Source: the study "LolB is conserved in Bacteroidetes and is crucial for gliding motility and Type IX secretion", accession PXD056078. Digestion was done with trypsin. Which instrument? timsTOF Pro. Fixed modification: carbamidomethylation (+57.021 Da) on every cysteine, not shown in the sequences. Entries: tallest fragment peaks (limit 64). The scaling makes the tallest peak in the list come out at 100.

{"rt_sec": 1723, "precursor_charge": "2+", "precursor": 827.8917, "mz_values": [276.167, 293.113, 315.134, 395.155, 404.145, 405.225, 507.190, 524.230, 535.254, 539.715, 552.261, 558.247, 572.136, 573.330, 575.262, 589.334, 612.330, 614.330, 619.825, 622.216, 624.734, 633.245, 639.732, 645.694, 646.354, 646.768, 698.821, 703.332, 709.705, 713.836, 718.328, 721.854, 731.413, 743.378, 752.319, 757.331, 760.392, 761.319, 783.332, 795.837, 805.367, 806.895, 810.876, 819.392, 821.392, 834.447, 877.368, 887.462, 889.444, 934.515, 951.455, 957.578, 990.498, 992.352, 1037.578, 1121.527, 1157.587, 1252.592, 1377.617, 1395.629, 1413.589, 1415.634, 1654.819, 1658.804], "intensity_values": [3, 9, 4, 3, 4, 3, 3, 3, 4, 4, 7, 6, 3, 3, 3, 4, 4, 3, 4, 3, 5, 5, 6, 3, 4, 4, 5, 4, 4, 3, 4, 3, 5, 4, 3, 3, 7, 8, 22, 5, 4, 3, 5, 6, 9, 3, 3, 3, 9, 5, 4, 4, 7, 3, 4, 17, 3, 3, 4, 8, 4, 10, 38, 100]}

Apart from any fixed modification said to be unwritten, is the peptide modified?
Nope.

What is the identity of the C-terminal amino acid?
Arginine, symbol R.

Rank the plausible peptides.
IQYEMTENQLETR
Match probability: 0.99
Alternative assignments: n/a

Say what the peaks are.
[(276.167, "y2"), (646.354, "y5"), (760.392, "y6"), (889.444, "y7"), (990.498, "y8"), (1121.527, "y9"), (743.378, "y6-NH3"), (552.261, "y9-H2O^2"), (1395.629, "y11-H2O"), (877.368, "b7-H2O"), (819.392, "precursor-NH3^2")]

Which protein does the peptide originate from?
ABC-type multidrug transport system, ATPase and permease component (SAMN05444388_105151, A0A1M5NWF7), residues 237 to 249.

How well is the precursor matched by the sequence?
With a calculated m/z of 827.8907, the error comes to +1.2 ppm.